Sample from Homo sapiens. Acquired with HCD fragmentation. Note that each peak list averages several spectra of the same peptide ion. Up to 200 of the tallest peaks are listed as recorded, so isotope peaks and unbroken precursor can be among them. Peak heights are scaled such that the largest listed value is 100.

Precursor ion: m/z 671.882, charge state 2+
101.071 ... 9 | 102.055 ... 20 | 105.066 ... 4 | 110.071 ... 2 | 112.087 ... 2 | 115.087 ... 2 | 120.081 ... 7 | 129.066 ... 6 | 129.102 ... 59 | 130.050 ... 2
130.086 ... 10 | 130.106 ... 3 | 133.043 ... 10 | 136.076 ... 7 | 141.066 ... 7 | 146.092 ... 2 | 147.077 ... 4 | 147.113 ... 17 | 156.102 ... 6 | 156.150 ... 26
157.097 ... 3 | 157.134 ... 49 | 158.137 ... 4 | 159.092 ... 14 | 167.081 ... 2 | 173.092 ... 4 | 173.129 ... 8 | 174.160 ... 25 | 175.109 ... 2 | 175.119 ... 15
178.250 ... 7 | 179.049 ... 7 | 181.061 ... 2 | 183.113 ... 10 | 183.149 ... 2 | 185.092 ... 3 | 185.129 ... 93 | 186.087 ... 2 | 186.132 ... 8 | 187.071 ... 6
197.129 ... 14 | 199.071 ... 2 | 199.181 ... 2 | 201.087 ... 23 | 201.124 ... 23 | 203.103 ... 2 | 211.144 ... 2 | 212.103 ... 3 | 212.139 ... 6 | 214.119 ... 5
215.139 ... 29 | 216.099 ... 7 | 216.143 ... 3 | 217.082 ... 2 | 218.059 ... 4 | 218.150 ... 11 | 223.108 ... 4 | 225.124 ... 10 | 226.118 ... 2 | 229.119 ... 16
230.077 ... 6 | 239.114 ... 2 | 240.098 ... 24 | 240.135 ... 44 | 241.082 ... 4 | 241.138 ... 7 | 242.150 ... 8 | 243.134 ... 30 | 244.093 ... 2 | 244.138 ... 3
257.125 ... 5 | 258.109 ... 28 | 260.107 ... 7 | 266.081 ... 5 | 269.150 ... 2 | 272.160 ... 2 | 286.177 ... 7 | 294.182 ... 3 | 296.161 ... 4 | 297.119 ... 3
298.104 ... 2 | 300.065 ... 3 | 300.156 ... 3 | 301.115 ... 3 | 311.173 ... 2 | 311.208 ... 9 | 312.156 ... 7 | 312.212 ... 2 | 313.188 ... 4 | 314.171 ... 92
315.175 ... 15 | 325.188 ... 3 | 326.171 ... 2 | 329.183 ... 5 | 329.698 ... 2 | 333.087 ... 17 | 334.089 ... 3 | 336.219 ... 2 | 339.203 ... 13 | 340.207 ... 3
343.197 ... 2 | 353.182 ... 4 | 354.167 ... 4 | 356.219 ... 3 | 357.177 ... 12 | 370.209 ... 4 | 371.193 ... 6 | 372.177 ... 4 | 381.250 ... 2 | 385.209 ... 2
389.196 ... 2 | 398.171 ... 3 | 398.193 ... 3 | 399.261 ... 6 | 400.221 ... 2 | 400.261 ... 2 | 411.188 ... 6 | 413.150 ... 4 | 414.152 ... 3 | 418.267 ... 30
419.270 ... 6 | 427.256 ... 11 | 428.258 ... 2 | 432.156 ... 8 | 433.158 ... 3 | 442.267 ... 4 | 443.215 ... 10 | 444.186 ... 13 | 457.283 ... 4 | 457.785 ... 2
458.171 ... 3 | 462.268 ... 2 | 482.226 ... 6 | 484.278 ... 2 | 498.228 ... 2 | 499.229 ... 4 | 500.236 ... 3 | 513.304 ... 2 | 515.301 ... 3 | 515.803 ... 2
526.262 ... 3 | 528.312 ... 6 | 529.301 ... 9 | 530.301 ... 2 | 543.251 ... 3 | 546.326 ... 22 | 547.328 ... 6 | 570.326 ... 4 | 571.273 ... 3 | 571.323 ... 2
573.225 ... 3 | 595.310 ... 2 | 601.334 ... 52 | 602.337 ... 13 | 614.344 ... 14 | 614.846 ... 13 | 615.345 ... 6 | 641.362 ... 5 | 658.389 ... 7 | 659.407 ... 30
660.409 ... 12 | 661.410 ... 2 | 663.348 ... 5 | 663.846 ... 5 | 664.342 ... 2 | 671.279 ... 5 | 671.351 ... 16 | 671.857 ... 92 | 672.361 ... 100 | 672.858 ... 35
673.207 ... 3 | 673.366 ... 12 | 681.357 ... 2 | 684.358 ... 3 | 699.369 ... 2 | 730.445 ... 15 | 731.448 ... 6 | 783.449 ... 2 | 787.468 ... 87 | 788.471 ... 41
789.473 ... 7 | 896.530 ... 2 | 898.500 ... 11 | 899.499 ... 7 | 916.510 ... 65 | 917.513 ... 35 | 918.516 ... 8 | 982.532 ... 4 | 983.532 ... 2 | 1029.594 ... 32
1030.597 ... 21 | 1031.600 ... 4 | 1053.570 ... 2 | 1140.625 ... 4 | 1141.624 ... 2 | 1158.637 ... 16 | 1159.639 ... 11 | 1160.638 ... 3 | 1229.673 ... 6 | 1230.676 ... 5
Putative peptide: LAELEEALQKAK (90%)
Mods: none; Molecular formula: C59H103N15O20; Explained intensity: 39%; Order taken from the database: E6-K10
Matched peaks: immonium Q 101.07, immonium E 102.06, y1-H2O 129.10, y1-NH3 130.09, y1-H2O 13C 130.11, y1 147.11, a2 157.13, a2 13C 158.14, b2 185.13, b2 13C 186.13, y2-NH3 201.12, y2 218.15, a3 286.18, b3-H2O 296.16, internal ALQ 313.19, b3 314.17, b3 13C 315.18, internal ELE-H2O 354.17, internal ELE 372.18, a4 399.26, a4 13C 400.26, b4 427.26, b4 13C 428.26, internal AELE 443.22, y9^2+ 515.30, y9^2+ 13C 515.80, y7 787.47, y7 13C 788.47, y7 13C2 789.47, y8-H2O 898.50, y8-H2O 13C 899.50, y8 916.51, y8 13C 917.51, y8 13C2 918.52, y9 1029.59, y9 13C 1030.60, y9 13C2 1031.60, y10-H2O 1140.63, y10-H2O 13C 1141.62, y10 1158.64, y10 13C 1159.64, y10 13C2 1160.64, y11 1229.67, y11 13C 1230.68